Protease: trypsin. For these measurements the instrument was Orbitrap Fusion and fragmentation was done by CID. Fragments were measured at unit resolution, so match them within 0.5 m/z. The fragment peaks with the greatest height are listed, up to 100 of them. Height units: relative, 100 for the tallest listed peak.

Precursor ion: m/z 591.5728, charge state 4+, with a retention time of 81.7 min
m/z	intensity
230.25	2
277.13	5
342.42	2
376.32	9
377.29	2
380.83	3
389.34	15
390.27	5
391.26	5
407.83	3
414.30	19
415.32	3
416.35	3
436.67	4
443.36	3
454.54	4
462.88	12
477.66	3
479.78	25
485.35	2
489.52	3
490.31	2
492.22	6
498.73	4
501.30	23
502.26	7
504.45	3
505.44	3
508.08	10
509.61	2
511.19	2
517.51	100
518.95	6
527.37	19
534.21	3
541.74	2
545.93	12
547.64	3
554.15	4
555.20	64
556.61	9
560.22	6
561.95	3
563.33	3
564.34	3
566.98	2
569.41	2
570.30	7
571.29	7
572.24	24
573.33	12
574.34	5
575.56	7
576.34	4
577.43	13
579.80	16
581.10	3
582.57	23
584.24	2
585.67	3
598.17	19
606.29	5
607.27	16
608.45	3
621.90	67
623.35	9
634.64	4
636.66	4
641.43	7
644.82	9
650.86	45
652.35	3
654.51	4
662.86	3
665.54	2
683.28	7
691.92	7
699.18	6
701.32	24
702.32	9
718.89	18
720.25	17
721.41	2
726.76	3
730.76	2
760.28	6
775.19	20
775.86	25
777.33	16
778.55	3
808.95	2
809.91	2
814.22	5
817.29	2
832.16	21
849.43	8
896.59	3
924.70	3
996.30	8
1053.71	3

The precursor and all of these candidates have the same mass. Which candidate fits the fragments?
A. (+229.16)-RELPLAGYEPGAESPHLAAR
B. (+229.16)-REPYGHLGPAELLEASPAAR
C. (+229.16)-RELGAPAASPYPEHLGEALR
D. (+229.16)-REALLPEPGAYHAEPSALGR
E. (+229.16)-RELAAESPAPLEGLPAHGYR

B - (+229.16)-REPYGHLGPAELLEASPAAR.

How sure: very high, 99%
Ions assigned:
b12^3: 517.51
b15^3: 621.90
b16^3: 650.86
b11^3: 479.78
b12^2: 775.86
y7: 701.32
y6: 572.24
y5: 501.30
b13^2: 832.16
y4: 414.30
b14^3: 598.17
b11^2: 718.89
y6 isotope: 573.33
y7 isotope: 702.32
y5 isotope: 502.26
y4 isotope: 415.32